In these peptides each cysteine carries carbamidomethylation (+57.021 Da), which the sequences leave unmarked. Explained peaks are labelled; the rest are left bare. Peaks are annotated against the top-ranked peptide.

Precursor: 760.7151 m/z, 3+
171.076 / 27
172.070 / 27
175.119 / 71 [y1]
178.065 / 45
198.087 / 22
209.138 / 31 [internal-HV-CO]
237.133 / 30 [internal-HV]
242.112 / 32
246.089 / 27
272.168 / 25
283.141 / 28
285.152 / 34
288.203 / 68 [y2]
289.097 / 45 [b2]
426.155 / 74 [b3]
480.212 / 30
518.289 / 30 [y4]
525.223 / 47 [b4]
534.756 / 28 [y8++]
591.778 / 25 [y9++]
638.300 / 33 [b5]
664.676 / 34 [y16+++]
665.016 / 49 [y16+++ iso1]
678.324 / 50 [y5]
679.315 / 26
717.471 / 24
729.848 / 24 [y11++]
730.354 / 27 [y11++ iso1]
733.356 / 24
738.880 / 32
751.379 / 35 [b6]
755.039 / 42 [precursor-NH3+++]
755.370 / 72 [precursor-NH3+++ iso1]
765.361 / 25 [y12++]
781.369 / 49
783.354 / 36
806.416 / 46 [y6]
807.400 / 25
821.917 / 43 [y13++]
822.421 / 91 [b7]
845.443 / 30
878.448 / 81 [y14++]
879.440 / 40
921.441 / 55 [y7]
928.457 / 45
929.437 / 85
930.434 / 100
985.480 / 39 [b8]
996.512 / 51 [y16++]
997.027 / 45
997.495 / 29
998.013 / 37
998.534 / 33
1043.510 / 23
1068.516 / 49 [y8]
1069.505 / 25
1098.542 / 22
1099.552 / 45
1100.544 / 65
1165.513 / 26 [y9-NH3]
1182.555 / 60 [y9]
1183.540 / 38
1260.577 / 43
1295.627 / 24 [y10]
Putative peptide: CQHVILAYLNFDKCTELR [0.99]
Elemental formula: C100H158N28O29S2; Mass error: +1.9 ppm; Intensity explained: 54%; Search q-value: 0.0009; Protein match: Vitellogenin (NEMVEDRAFT_v1g205229, A7S177); Residues whose order the peaks leave open: C1-Q2, T15-E16

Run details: This one is from Nematostella vectensis. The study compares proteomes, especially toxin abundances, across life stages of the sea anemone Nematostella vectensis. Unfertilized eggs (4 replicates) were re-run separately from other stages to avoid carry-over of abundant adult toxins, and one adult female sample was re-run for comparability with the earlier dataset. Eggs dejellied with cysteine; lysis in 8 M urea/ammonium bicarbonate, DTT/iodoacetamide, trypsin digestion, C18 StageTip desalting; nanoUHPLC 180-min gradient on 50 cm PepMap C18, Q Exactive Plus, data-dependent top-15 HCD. The protease used was trypsin. Fragmentation method: HCD.